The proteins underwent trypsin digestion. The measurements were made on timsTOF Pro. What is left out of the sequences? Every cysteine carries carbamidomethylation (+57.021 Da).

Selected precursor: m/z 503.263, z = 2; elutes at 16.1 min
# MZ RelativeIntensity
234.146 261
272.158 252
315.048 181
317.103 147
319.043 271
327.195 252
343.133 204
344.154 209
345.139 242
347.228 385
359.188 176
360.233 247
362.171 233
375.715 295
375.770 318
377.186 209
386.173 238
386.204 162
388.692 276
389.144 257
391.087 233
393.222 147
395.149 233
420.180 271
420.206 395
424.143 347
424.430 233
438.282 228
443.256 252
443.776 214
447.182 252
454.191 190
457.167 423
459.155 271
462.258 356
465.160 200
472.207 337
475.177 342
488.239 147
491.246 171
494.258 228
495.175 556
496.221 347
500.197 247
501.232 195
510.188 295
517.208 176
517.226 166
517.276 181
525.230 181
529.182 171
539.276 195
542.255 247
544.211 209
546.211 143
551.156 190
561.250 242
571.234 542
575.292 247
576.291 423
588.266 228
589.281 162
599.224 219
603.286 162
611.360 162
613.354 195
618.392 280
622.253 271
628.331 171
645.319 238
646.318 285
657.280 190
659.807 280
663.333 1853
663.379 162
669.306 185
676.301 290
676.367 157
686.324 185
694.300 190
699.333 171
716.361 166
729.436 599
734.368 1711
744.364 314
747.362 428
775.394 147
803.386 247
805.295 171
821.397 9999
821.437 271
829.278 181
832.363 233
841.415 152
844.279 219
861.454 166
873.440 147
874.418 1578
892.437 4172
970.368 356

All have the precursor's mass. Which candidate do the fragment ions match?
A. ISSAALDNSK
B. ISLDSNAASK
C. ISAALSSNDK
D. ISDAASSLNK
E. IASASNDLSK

E, which is IASASNDLSK.

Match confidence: very high
Assignments: {"234.146": "y2 +SK", "347.228": "y3 +L", "462.258": "y4 +D", "576.291": "y5 +N", "663.333": "y6 +S", "734.368": "y7 +A", "821.397": "y8 +S", "892.437": "y9 +A", "272.158": "b3 +IAS", "645.319": "y6-H2O", "716.361": "y7-H2O", "803.386": "y8-H2O", "874.418": "y9-H2O", "841.415": "b9-H2O", "494.258": "parent-H2O++"}